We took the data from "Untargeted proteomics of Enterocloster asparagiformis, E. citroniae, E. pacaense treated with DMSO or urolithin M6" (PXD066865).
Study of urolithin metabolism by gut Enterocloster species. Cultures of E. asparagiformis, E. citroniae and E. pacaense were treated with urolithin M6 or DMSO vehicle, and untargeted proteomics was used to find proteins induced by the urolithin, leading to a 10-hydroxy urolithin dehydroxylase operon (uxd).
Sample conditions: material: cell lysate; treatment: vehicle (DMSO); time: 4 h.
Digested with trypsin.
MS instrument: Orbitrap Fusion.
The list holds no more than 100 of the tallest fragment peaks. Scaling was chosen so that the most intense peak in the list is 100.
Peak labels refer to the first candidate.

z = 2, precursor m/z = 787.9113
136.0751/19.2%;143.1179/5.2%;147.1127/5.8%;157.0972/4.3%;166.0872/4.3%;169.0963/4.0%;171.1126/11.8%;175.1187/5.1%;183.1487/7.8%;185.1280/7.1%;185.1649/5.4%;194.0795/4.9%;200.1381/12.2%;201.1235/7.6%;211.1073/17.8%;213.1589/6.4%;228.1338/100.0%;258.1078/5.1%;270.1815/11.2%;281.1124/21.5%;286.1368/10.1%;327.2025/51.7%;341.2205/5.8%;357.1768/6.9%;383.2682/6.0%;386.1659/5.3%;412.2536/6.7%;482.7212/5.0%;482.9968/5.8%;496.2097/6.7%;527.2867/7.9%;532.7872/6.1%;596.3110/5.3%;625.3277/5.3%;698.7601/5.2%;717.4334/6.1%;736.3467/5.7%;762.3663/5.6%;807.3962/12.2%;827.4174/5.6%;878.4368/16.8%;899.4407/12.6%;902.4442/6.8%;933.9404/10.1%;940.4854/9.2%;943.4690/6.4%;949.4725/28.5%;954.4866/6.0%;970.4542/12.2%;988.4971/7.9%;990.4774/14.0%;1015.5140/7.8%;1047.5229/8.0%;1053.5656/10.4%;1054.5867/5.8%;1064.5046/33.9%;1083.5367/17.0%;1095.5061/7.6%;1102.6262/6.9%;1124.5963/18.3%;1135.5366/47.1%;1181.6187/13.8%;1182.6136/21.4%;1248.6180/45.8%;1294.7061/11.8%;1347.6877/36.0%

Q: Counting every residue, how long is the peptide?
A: A total of 15 residues.

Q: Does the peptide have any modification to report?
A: Modifications to report: none.

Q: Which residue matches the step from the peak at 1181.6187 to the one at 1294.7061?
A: The spacing comes out at 113.0874. That corresponds to leucine or isoleucine (L/I), residue mass 113.0841.

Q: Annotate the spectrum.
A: 166.0872 (y1) | 281.1124 (y2) | 807.3962 (y7) | 878.4368 (y8) | 949.4725 (y9) | 1064.5046 (y10) | 1135.5366 (y11) | 1248.6180 (y12) | 1347.6877 (y13) | 228.1338 (b2) | 327.2025 (b3) | 1053.5656 (b10) | 527.2867 (b10 2+) | 1124.5963 (b11) | 1181.6187 (b12) | 1294.7061 (b13) | 211.1073 (b2-NH3) | 200.1381 (a2) | 143.1179 (internal GL-CO) | 171.1126 (internal GL) | 185.1280 (internal LA) | 185.1649 (internal VL-CO) | 213.1589 (internal VL) | 258.1078 (internal ADA) | 286.1368 (internal GLD) | 341.2205 (internal QVL) | 357.1768 (internal AGLD) | 412.2536 (internal QVLA)

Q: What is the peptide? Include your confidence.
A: VQVLADAAREAGLDF [very high, 99%]

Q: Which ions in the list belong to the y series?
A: y1, y2, y7, y8, y9, y10, y11, y12 and y13.

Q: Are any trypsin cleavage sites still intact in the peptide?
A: Yes, 1; the enzyme did not cut after R9.